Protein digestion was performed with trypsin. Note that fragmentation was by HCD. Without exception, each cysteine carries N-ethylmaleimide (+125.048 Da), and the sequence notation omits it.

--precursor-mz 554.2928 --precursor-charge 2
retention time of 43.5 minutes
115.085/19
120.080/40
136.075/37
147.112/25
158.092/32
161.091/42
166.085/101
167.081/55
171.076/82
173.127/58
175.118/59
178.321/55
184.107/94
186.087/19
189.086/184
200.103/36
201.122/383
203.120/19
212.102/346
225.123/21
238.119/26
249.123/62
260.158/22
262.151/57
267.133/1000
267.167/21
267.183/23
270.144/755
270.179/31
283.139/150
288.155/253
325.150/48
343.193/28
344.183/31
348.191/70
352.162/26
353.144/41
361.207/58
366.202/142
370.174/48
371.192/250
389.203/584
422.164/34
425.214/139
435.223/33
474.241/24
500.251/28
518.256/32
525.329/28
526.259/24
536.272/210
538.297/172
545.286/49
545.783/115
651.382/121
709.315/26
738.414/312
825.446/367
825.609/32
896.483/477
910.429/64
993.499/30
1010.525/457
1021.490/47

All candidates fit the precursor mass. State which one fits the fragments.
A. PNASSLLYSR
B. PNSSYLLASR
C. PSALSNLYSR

Answer: A

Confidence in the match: near certain
Fragment assignments: [(136.08, "imm. Y"), (158.09, "y1-NH3"), (175.12, "y1"), (184.11, "a2"), (212.10, "b2"), (262.15, "y2"), (270.14, "internal SSL-H2O"), (283.14, "b3"), (288.16, "internal SSL"), (352.16, "b4-H2O"), (353.14, "b4-NH3"), (370.17, "b4"), (425.21, "y3"), (538.30, "y4"), (545.29, "parent-H2O^2"), (545.78, "parent-NH3^2"), (651.38, "y5"), (738.41, "y6"), (825.45, "y7"), (896.48, "y8"), (993.50, "y9-NH3"), (1010.53, "y9")]